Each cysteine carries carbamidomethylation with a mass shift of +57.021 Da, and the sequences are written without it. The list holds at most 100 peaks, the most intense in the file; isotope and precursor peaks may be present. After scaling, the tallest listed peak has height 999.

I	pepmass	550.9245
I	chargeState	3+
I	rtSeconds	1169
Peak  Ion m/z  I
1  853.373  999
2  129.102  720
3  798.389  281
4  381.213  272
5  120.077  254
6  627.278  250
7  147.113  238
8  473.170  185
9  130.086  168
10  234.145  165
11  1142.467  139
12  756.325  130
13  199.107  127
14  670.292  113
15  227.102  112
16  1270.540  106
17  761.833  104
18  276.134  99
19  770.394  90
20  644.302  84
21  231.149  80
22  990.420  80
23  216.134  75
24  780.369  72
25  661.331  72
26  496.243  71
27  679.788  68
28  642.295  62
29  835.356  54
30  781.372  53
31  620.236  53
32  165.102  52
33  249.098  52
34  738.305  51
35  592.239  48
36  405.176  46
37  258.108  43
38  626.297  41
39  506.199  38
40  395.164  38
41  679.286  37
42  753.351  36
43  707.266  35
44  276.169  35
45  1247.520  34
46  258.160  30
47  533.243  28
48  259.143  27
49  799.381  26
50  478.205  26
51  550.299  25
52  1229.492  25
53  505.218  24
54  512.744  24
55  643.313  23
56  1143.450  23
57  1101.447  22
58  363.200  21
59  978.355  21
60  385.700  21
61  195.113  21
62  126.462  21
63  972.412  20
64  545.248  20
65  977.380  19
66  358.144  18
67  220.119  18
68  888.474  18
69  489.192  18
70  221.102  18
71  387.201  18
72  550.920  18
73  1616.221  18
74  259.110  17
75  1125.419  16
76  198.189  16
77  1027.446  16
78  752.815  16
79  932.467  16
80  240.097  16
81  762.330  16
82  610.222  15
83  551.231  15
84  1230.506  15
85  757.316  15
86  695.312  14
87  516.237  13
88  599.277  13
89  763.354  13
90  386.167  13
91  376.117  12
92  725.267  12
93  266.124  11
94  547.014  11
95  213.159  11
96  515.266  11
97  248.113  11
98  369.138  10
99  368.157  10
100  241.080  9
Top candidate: KFQEQHPEMDFSK
Posterior probability: 0.99
Modified residues: none | Formula: C73H107N19O23S | Share of listed intensity explained: 78% | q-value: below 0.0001 | Source protein: Nuclear movement protein nudC (SMACR_05775, A0A8S8ZL94) | Location: 176-188 | Organism: Sordaria macrospora | Residues the ladder does not order: E4-Q5
Ion assignments: y1 at 147.113, y2 at 234.145, y3 at 381.213, y4 at 496.243, y5 at 627.278, y6 at 756.325, y7 at 853.373, y8 at 990.420, y10 at 1247.520, y12^2+ at 761.833, b2 at 276.169, b5 at 661.331, b6 at 798.389, b8^2+ at 512.744, b10 at 1270.540, b12^2+ at 752.815, y1-H2O at 129.102, y1-NH3 at 130.086, y2-H2O at 216.134, y3-H2O at 363.200, y6-H2O at 738.305, y7-H2O at 835.356, y8-H2O at 972.412, y9-NH3 at 1101.447, y11-H2O^2+ at 679.286, y11-NH3^2+ at 679.788, b2-H2O at 258.160, b2-NH3 at 259.143, b3-NH3 at 387.201, b4-H2O at 515.266, b4-NH3 at 516.237, b5-H2O at 643.313, b5-NH3 at 644.302, b6-H2O at 780.369, a6 at 770.394, prec-NH3^3+ at 545.248, prec^3+ at 550.920, PE-CO internal at 199.107, PE internal at 227.102, QE-H2O internal at 240.097, QE internal at 258.108, QH internal at 266.124, FQ internal at 276.134, PEM internal at 358.144, QEQ-H2O internal at 368.157, EMD internal at 376.117, QEQ internal at 386.167, EQH internal at 395.164, FQE internal at 405.176, PEMD internal at 473.170, PEMDF internal at 620.236, PEMDFS internal at 707.266, QE internal isotope at 259.110, y12^2+ isotope at 762.330, b6-H2O isotope at 781.372

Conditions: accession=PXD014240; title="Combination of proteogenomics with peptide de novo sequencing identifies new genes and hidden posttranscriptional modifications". The biological source of the sample is Sordaria macrospora. Sample details: strain: R19027 (wild type); genotype: wild type; genome: PRJNA391581; material: mycelium; time: 7 days; medium: BMM liquid medium; method: trypsin digestion, pH 8. The proteins had been digested by trypsin.